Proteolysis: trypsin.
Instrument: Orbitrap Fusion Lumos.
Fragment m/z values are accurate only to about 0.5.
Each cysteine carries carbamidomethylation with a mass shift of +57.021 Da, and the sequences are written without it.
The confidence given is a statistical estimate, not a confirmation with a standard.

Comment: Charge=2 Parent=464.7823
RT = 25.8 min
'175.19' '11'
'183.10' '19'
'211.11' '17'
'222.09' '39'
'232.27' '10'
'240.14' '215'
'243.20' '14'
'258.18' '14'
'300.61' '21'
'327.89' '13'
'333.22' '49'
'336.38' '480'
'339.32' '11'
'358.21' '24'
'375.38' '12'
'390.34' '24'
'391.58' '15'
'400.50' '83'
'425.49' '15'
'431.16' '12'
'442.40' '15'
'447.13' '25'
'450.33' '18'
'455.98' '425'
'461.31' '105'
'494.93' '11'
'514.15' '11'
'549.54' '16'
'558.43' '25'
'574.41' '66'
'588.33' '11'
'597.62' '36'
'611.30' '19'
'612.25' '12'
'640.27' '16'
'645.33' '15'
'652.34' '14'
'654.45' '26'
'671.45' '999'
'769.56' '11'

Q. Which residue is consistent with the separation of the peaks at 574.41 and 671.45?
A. Measured gap 97.04 versus residue mass 97.05: a match to proline (P).

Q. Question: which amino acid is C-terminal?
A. That is arginine (R).

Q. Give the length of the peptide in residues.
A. 8 residues in total.

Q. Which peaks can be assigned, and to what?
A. {"222.09": "y4-H2O++", "240.14": "b2-H2O+", "333.22": "y3+", "336.38": "y6++", "400.50": "y7++", "455.98": "precursor-H2O++", "461.31": "y4+", "574.41": "y5+", "654.45": "y6-NH3+", "671.45": "y6+"}

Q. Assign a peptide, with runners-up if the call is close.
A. EKPLKTGR
Confidence: 99%
Could also be: none

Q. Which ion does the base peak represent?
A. The peak at m/z 671.45 comes from y6+, that is, the last 6 residues (PLKTGR), charge 1+.

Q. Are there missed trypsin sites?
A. 1 left uncut: after K5.

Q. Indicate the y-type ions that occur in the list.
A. y3, y4, y5, y6 and y7.